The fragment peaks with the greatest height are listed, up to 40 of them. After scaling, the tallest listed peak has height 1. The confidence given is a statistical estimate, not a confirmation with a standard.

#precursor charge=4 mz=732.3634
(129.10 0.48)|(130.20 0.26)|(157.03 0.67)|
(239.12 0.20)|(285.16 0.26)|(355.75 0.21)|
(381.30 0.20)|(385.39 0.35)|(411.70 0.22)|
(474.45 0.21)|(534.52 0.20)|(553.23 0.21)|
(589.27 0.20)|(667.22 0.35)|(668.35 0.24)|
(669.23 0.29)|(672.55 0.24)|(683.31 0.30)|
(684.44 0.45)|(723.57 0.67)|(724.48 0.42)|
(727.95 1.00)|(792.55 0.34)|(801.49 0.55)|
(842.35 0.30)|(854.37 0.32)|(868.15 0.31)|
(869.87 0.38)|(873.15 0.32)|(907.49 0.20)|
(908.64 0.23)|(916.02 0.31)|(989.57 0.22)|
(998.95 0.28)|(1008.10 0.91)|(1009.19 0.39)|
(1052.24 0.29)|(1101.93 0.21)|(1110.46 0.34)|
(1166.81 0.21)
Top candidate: QKQPLETSPSQTPHTWEEAGLRYDK, probable
Mods: none | Elemental formula: C128H196N36O43 | From protein: rRNA methyltransferase 3, mitochondrial (Mrm3, Q5ND52) | Protein positions: 72-96 | Protein's organism: Mus musculus | Measured neutral mass: 2925.424 Da | Order not fixed by the main ion series: Q1-Q3, P4-L5, T7-S8, P9-S10, Q11-T12, P13-H14, T15-E18, A19-K25
Ion assignments: 129.10 is b2++ or y1-H2O; 239.12 is b2-H2O; 385.39 is b3; 411.70 is y7++; 672.55 is y17+++; 684.44 is y11++; 727.95 is prec-H2O++++; 801.49 is y13++; 916.02 is y15++; 998.95 is y17-H2O++; 1008.10 is y17++; 1101.93 is y19++; 1166.81 is y20++

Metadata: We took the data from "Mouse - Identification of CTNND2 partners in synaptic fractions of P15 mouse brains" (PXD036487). Sample: Mus musculus. The study seeks binding partners of the synaptic protein CTNND2 (delta-catenin) in developing synapses. Synaptic membrane fractions from postnatal day 15 mouse brains were immunoprecipitated with an anti-CTNND2 antibody or control rabbit IgG, and the bound proteins were identified by LC-MS/MS. Sample conditions: strain: Swiss; material: brain synaptic membrane fraction; time: postnatal day 15. The enzyme used for digestion was trypsin. Instrument used: Orbitrap Fusion. Fragmentation used: HCD. Expect fragment mass errors of up to 0.5 m/z.